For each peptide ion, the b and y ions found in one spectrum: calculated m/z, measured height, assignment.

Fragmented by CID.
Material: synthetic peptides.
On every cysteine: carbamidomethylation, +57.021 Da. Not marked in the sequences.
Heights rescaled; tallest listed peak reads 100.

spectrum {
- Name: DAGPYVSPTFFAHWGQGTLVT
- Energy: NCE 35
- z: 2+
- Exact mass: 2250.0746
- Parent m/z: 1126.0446
ProductMz        RA annotation
-----------------------------
  341.146         1        b4
  433.266         1        y4
  490.287         1        y5
  504.209         4        b5
  535.275         1    y10 2+
  603.277        13        b6
  618.346         2        y6
  675.367         3        y7
  682.343         1    y12 2+
  690.309        11        b7
  781.394         5    y14 2+
  787.362         2        b8
  788.865         3    b14 2+
  861.446         5        y8
  874.444         5    y16 2+
  881.405         7    b16 2+
  888.410         2        b9
  909.915         8    b17 2+
  955.975         3    y17 2+
  960.439        26    b18 2+
 1004.502        17    y18 2+
 1016.981        55    b19 2+
 1033.013        36    y19 2+
 1035.478        13       b10
 1066.515       100    b20 2+
 1068.531        29    y20 2+
 1069.542        13       y10
 1182.547         8       b11
 1216.611        11       y11
 1253.584         5       b12
 1363.679         6       y12
 1390.643        10       b13
 1464.727         2       y13
 1561.780        61       y14
 1576.722         7       b14
 1633.743         6       b15
 1648.812        51       y15
 1747.880         7       y16
 1818.823         3       b17
 1919.871         1       b18
}

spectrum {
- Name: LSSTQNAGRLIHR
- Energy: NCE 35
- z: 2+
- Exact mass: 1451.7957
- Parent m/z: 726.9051
ProductMz        RA annotation
-----------------------------
  288.155         3        b3
  312.178        13        y2
  389.203         1        b4
  411.756         4     y7 2+
  425.262        12        y3
  458.236         3     b9 2+
  468.778         5     y8 2+
  514.778         3    b10 2+
  517.262         4        b5
  532.807         5     y9 2+
  538.346        25        y4
  571.320         5    b11 2+
  583.331        12    y10 2+
  626.847        16    y11 2+
  631.305        11        b6
  639.849        20    b12 2+
  670.363        24    y12 2+
  694.447        98        y5
  702.342         8        b7
  751.469         2        y6
  759.363         4        b8
  822.506         7        y7
  915.464        15        b9
  936.549         1        y8
 1028.548        14       b10
 1064.607         2        y9
 1141.632        32       b11
 1165.655         1       y10
 1252.687         1       y11
 1278.691       100       b12
 1339.719         1       y12
}

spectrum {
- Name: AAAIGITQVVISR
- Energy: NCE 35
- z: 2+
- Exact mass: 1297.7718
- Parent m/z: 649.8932
ProductMz        RA annotation
-----------------------------
  214.119         8        b3
  262.151        33        y2
  327.203        18        b4
  351.219         1     y6 2+
  375.235        87        y3
  384.224        19        b5
  458.285         1     y8 2+
  474.303        43        y4
  497.308        36        b6
  543.338        30    y10 2+
  573.372        25        y5
  578.856        23    y11 2+
  598.356        15        b7
  614.375         4    y12 2+
  701.430        27        y6
  726.414        15        b8
  802.478        79        y7
  825.483        36        b9
  915.562        23        y8
  924.551        79       b10
  972.584       100        y9
 1037.635        46       b11
 1085.668         5       y10
 1124.667        11       b12
 1156.705         1       y11
}

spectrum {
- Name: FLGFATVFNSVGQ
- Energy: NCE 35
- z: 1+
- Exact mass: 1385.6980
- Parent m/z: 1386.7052
ProductMz        RA annotation
-----------------------------
  465.250         2        b4
  504.241         3        y5
  536.287         4        b5
  637.334         6        b6
  651.310        29        y6
  736.403        49        b7
  750.378        14        y7
  851.426        28        y8
  883.471        27        b8
  922.463        19        y9
  997.514        30        b9
 1069.531         6       y10
 1084.546        56       b10
 1126.553        57       y11
 1183.615       100       b11
 1239.637         1       y12
 1240.636        59       b12
}

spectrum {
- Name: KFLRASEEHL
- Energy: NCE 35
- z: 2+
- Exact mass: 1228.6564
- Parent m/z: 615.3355
ProductMz        RA annotation
-----------------------------
  269.161         5        y2
  276.171         2        b2
  343.161         1     y6 2+
  352.216         1     b6 2+
  389.255         3        b3
  398.203         3        y3
  421.212         1     y7 2+
  477.754         4     y8 2+
  481.259         3     b8 2+
  527.246        14        y4
  545.356         2        b4
  549.788       100     b9 2+
  551.288        14     y9 2+
  685.315         2        y6
  703.425         2        b6
  832.468        10        b7
  841.416         4        y7
  954.500         5        y8
  961.510        13        b8
 1098.569         2        b9
 1101.569        14        y9
}

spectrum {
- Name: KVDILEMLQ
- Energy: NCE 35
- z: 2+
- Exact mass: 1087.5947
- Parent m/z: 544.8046
ProductMz        RA annotation
-----------------------------
  228.171        51        b2
  260.160         2        y2
  285.186         1     b5 2+
  343.198         7        b3
  391.201         1        y3
  415.228         4     b7 2+
  456.282        43        b4
  471.770        14     b8 2+
  520.244       100        y4
  569.366        32        b5
  633.328        80        y5
  698.408         1        b6
  746.412         2        y6
  829.449         3        b7
  861.439        75        y7
  942.533        32        b8
  960.507         3        y8
}

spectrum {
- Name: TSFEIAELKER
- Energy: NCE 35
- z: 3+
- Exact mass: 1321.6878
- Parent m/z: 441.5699
ProductMz        RA annotation
-----------------------------
  175.119         2        y1
  189.087        59        b2
  273.174        27     y4 2+
  304.162         3        y2
  336.155         2        b3
  337.695         5     y5 2+
  373.214        13     y6 2+
  429.756        51     y7 2+
  432.257         5        y3
  465.198         3        b4
  494.277       100     y8 2+
  545.341         3        y4
  578.282         1        b5
  611.327        93    y10 2+
  649.319         1        b6
  674.383         1        y5
  745.420         2        y6
  778.362         2        b7
  858.504         1        y7
  891.446         1        b8
  987.547         1        y8
}

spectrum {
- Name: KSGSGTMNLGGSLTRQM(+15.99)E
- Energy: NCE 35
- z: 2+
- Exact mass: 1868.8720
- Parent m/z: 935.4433
ProductMz        RA annotation
-----------------------------
  273.156         1        b3
  295.096         1        y2
  360.188         4        b4
  417.209         4        b5
  423.154         3        y3
  467.227         2    b10 2+
  518.257         7        b6
  539.253         2    b12 2+
  554.277         2    y10 2+
  579.255        13        y4
  611.298         2    y11 2+
  646.319         1    b14 2+
  649.297        10        b7
  680.303        15        y5
  724.370         8    b15 2+
  727.342         1    y13 2+
  755.853        10    y14 2+
  763.340        12        b8
  788.399        57    b16 2+
  793.387        18        y6
  799.369         7    y15 2+
  827.880        17    y16 2+
  861.917       100    b17 2+
  871.396        57    y17 2+
  876.424        19        b9
  880.419        13        y7
  937.441         1        y8
  990.467         4       b11
  994.462        59        y9
 1077.499         6       b12
 1107.546        25       y10
 1190.583        10       b13
 1221.589        21       y11
 1291.631        15       b14
 1352.630         9       y12
 1447.732         7       b15
 1453.677         4       y13
 1510.699         6       y14
 1575.791         1       b16
 1597.731         5       y15
 1654.752         5       y16
 1722.826         1       b17
 1741.784         5       y17
}

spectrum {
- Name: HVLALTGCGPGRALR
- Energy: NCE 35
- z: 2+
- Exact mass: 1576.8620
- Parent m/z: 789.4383
ProductMz        RA annotation
-----------------------------
  237.135        38        b2
  288.203        12        y2
  350.219        27        b3
  359.240        25        y3
  363.722         7     y7 2+
  421.256        40        b4
  426.723         9     b8 2+
  455.234         9     b9 2+
  472.248         8     y9 2+
  515.341        10        y4
  532.271        10    b11 2+
  534.340        65        b5
  572.363        52        y5
  579.314        23    y11 2+
  610.322         9    b12 2+
  635.388        27        b6
  645.840        22    b13 2+
  669.415        27        y6
  671.375       100    y13 2+
  692.409        35        b7
  702.382        45    b14 2+
  720.909        55    y14 2+
  726.437        65        y7
  852.440        24        b8
  886.468        17        y8
  909.461        28        b9
  943.489        31        y9
 1006.514        17       b10
 1044.537        28       y10
 1063.535        17       b11
 1157.621        20       y11
 1219.636        21       b12
 1228.658        16       y12
 1290.674        11       b13
 1341.742        16       y13
 1403.758        90       b14
 1440.810         3       y14
}

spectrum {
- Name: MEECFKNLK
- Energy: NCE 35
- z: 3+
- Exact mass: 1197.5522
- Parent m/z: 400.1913
ProductMz        RA annotation
-----------------------------
  147.113         1        y1
  187.624         1     y3 2+
  251.671         1     y4 2+
  261.090         8        b2
  325.205         1     y5 2+
  374.240         1        y3
  390.133         1        b3
  405.221         1     y6 2+
  413.167         1     b6 2+
  469.742        37     y7 2+
  470.189        18     b7 2+
  502.335         1        y4
  526.731         5     b8 2+
  534.263       100     y8 2+
  550.164         1        b4
  649.403         1        y5
  697.232         1        b5
  809.434         1        y6
  825.327         1        b6
  939.370         1        b7
}

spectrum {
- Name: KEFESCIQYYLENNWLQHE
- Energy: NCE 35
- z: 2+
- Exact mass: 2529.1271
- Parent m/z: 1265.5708
ProductMz        RA annotation
-----------------------------
  405.213         2        b3
  413.178         6        y3
  526.262        17        y4
  534.256         8        b4
  593.266         1     b9 2+
  621.288         5        b5
  673.312         1    y10 2+
  712.341        20        y5
  731.340         2    b11 2+
  781.319        10        b6
  826.384        19        y6
  875.415         2    y13 2+
  894.403        37        b7
  940.427        57        y7
  955.431         2    y14 2+
  998.947         1    y15 2+
 1002.943         4    b15 2+
 1022.461        43        b8
 1059.485         3    b16 2+
 1063.468         2    y16 2+
 1069.470        61        y8
 1123.515         3    b17 2+
 1137.002         5    y17 2+
 1182.554        87        y9
 1185.525        67        b9
 1192.044        63    b18 2+
 1201.523        16    y18 2+
 1345.617       100       y10
 1348.588        56       b10
 1461.672        49       b11
 1508.680        76       y11
 1590.714        37       b12
 1636.739        32       y12
 1704.757        13       b13
 1749.823        16       y13
 1818.800        10       b14
 1909.854         8       y14
 1996.886        17       y15
}

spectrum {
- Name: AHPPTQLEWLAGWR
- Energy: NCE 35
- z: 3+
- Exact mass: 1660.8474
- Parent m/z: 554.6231
ProductMz        RA annotation
-----------------------------
  175.119         3        y1
  181.103         1     y2 2+
  202.108         1     b4 2+
  209.103         3        b2
  245.132         3     y4 2+
  301.674         5     y5 2+
  306.156         1        b3
  316.661         3     b6 2+
  361.198        11        y2
  373.203         7     b7 2+
  394.714        15     y6 2+
  403.209         1        b4
  418.220        88        y3
  437.725        34     b8 2+
  459.235         4     y7 2+
  489.257       100        y4
  504.257         5        b5
  515.777         5     y8 2+
  530.764        39     b9 2+
  587.306        94    b10 2+
  602.341        26        y5
  622.825        88    b11 2+
  630.330         1    y10 2+
  632.315         5        b6
  651.336        29    b12 2+
  727.383         9    y12 2+
  744.375        14    b13 2+
  745.399         6        b7
  788.420        28        y6
  874.442        15        b8
  917.463         4        y7
 1030.547         1        y8
 1060.521         6        b9
 1158.605         1        y9
 1173.605         1       b10
 1244.642         1       b11
 1301.664         1       b12
}

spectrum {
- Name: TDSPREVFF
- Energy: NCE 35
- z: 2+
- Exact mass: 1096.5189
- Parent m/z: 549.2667
ProductMz        RA annotation
-----------------------------
  166.086        29        y1
  217.082        28        b2
  279.138         1     b5 2+
  304.114        11        b3
  313.155        79        y2
  343.659         1     b6 2+
  393.193         4     b7 2+
  397.713         2     y6 2+
  401.167         1        b4
  412.223         1        y3
  441.229        29     y7 2+
  466.727       100     b8 2+
  498.743         2     y8 2+
  557.268         2        b5
  686.310         6        b6
  697.367         2        y5
  785.379        92        b7
  794.420        34        y6
  881.452        65        y7
  932.447        92        b8
  996.479         1        y8
}